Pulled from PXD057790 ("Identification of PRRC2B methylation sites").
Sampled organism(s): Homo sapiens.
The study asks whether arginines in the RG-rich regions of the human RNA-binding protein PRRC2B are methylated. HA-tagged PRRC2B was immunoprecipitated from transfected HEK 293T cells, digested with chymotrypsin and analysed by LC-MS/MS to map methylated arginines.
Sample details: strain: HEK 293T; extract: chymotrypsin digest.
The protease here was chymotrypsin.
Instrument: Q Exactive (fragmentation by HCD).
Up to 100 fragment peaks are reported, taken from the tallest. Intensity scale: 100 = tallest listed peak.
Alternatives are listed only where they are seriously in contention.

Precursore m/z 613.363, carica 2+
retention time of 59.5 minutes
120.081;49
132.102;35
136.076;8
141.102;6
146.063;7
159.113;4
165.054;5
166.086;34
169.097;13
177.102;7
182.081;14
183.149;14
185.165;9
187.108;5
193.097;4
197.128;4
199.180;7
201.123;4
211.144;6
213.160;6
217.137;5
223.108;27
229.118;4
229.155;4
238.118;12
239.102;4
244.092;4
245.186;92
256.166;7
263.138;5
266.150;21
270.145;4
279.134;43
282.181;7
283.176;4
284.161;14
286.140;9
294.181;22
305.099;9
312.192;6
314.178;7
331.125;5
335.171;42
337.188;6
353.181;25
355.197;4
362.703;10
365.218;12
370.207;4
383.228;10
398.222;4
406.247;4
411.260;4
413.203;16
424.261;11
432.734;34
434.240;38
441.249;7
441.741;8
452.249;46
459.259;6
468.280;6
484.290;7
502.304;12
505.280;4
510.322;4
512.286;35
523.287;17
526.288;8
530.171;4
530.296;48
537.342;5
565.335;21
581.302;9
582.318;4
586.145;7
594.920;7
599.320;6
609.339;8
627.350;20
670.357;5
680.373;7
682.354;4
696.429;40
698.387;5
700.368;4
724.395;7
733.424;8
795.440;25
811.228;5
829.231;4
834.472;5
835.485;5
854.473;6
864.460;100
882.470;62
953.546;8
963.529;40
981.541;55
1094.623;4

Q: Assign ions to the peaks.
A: {"132.102": "y(1)", "245.186": "y(2)", "696.429": "y(7)", "169.097": "b(2)", "282.181": "b(3)", "383.228": "b(4)", "530.296": "b(5)", "627.350": "b(6)", "724.395": "b(7)", "795.440": "b(8)", "882.470": "b(9)", "981.541": "b(10)", "1094.623": "b(11)", "365.218": "b(4)-H2O", "512.286": "b(5)-H2O", "609.339": "b(6)-H2O", "864.460": "b(9)-H2O", "963.529": "b(10)-H2O", "141.102": "a(2)", "502.304": "a(5)", "854.473": "a(9)", "953.546": "a(10)", "159.113": "internal SV-CO", "183.149": "internal PI-CO", "185.165": "internal VL-CO", "187.108": "internal SV", "211.144": "internal PI", "213.160": "internal VL", "266.150": "internal PPA", "294.181": "internal PIT-H2O", "312.192": "internal PIT", "353.181": "internal PPAS", "355.197": "internal PASV", "452.249": "internal PPASV", "459.259": "internal PITF", "468.280": "internal PASVL", "565.335": "internal PPASVL", "120.081": "imm. F"}

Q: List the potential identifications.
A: APITFPPASVLL - 98%

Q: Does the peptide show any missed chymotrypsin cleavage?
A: No cut occurred after L11, so the count is 1.

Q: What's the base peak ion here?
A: m/z 864.460 = b(9)-H2O; the first 9 residues (APITFPPAS), charge 1+ after loss of water.